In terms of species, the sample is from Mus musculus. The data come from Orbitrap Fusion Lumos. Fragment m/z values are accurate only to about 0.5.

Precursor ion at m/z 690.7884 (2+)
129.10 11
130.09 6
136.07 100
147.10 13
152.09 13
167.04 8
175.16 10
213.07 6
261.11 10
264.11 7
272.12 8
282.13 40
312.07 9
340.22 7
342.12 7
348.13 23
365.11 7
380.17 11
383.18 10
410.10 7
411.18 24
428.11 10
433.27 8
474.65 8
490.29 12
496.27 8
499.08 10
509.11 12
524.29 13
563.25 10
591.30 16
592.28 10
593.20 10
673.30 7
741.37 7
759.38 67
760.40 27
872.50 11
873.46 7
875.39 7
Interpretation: S[+79.9663]PDELPATGGDGGK
Probability correct: 99%
Elemental formula: C53H86N15O26P; Explained intensity: 48%; Cleavages seen: 7 of 13; Protein's organism: Mus musculus; Measured neutral mass: 1379.562 Da
Explained peaks: y1 = 147.10, y3 = 261.11, y5 = 433.27, y6 = 490.29, y7 = 591.30, y9 = 759.38, y10 = 872.50, b4 = 509.11, y1-H2O = 129.10, y9-H2O = 741.37, b2-H3PO4 = 167.04, b3-H3PO4 = 282.13, b4-H3PO4 = 411.18, b5-H3PO4 = 524.29, b3 or y9²⁺ = 380.17, y9+i = 760.40